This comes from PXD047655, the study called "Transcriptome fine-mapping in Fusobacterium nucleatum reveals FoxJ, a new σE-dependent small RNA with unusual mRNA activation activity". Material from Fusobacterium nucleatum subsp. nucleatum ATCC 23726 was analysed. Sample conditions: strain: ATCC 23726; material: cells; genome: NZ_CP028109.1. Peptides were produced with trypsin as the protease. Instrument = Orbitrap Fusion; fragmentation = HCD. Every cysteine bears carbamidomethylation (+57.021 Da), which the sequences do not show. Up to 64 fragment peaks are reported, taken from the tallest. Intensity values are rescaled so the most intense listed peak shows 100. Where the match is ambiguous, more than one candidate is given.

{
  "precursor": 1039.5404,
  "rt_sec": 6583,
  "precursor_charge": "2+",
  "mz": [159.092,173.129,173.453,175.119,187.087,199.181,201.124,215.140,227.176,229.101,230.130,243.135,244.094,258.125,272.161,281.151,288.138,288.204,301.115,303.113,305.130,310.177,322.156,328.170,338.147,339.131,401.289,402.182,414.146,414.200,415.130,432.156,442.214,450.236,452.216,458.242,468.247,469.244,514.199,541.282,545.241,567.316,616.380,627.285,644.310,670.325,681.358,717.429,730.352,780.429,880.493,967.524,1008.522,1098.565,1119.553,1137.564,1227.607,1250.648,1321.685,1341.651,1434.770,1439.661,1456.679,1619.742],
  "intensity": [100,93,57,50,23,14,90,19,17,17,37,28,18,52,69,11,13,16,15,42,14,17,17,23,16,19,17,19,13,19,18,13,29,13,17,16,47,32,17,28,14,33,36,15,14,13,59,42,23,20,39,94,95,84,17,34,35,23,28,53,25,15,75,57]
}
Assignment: IENGMVLAIEPMVNVGTYK (confidence 99%)
Modified residues: none
Molecular formula: C92H152N22O28S2
Calculated monoisotopic mass: 2077.0588 Da
Precursor mass error: +3.6 ppm
Backbone bonds with an ion: 13 of 18
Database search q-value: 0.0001
Protein: Methionine aminopeptidase (map, D5RBQ2)
Location: 197-215
Observed mass: 2077.066 Da
Fragment matches: 215.140 [a2] | 243.135 [b2] | 288.138 [internal GMV] | 301.115 [internal ENG] | 303.113 [internal NGM] | 310.177 [y2] | 328.170 [internal PMV] | 402.182 [internal NGMV] | 414.200 [b4] | 432.156 [internal ENGM] | 442.214 [internal PMVN] | 450.236 [y4-H2O] | 468.247 [y4] | 541.282 [internal PMVNV] | 545.241 [b5] | 567.316 [y5] | 627.285 [b6-NH3] | 644.310 [b6] | 681.358 [y6] | 780.429 [y7] | 1008.522 [y9] | 1119.553 [y10-H2O] | 1137.564 [y10] | 1250.648 [y11] | 1321.685 [y12] | 1434.770 [y13]